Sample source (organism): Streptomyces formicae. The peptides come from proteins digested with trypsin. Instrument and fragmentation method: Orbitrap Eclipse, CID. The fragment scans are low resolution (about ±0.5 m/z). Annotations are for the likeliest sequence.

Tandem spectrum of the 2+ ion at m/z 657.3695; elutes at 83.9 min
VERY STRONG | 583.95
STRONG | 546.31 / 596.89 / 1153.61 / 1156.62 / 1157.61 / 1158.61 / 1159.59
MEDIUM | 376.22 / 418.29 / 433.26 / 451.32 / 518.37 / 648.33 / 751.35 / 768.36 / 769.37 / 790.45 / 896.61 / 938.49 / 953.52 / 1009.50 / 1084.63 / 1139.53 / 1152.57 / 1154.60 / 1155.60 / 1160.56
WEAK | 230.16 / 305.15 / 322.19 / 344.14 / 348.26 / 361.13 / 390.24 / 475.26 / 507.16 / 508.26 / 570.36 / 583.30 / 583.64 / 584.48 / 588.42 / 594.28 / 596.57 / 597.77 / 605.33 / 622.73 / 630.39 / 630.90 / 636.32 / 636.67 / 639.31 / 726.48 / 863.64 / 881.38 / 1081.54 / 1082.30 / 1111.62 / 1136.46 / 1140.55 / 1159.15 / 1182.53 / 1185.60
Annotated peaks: {"y2+ +WR": 361.13, "y5+ +PFY": 768.36, "y6+ +I": 881.38, "y7+ +G": 938.49, "b1+ +[TMTpro]-A": 376.22, "b2+ +G": 433.26, "b3+ +I": 546.31, "b5+ +PF": 790.45, "b6+ +Y": 953.52, "b7+ +W": 1139.53, "y2-NH3+": 344.14, "y3-NH3+": 507.16, "y5-NH3+": 751.35, "a1+": 348.26, "a3+": 518.37, "a7+": 1111.62, "prec-H2O++": 648.33, "y5+ isotope": 769.37, "b7+ isotope": 1140.55}
Best hit: [TMTpro]-AGIPFYWR
Confidence: 0.99
Modifications: a TMTpro tag on the N-terminus | Monoisotopic mass: 1312.7253 Da | Precursor mass error: -0.6 ppm | Backbone bonds with an ion: 6 of 7 | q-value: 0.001 | Neutral mass: 1312.724 Da